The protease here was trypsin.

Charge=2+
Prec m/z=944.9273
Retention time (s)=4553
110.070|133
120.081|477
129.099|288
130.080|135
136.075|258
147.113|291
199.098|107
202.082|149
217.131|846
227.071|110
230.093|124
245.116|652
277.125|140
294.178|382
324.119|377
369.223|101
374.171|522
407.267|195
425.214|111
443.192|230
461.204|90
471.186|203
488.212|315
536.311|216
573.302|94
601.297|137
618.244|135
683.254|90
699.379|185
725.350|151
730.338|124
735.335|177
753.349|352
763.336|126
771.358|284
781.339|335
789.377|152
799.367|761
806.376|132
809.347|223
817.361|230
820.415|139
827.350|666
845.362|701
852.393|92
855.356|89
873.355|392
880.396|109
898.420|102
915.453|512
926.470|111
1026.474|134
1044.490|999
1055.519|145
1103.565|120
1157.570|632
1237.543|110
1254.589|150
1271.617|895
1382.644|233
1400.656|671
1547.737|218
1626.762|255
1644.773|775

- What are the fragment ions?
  [(147.113, "y1+ +K"), (294.178, "y2+ +F"), (407.267, "y3+ +L"), (536.311, "y4+ +E"), (699.379, "y5+ +Y"), (915.453, "y7+ +DT"), (1044.490, "y8+ +E"), (1157.570, "y9+ +L"), (1271.617, "y10+ +N"), (1400.656, "y11+ +E"), (1547.737, "y12+ +F"), (1644.773, "y13+ +P"), (880.396, "y14++ +D"), (618.244, "b5+"), (845.362, "b7+ +NL"), (898.420, "y7-NH3+"), (1026.474, "y8-H2O+"), (1254.589, "y10-NH3+"), (1382.644, "y11-H2O+"), (1626.762, "y13-H2O+"), (324.119, "b3-H2O+"), (471.186, "b4-H2O+"), (827.350, "b7-H2O+"), (374.171, "internal-PFE"), (488.212, "internal-PFEN"), (601.297, "internal-PFENL"), (730.338, "internal-PFENLE"), (120.081, "immonium F"), (136.075, "immonium Y")]

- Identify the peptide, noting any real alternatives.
  #1 EDPFENLEDTYELFK - secure

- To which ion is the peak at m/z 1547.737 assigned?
  Assignment for m/z 1547.737: y12+, i.e. the last 12 residues (FENLEDTYELFK), charge 1+.

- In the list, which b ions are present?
  b5 and b7.

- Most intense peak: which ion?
  Peak at m/z 1044.490, assigned y8+: the last 8 residues (EDTYELFK), charge 1+.

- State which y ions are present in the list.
  y1, y2, y3, y4, y5, y7, y8, y9, y10, y11, y12, y13 and y14.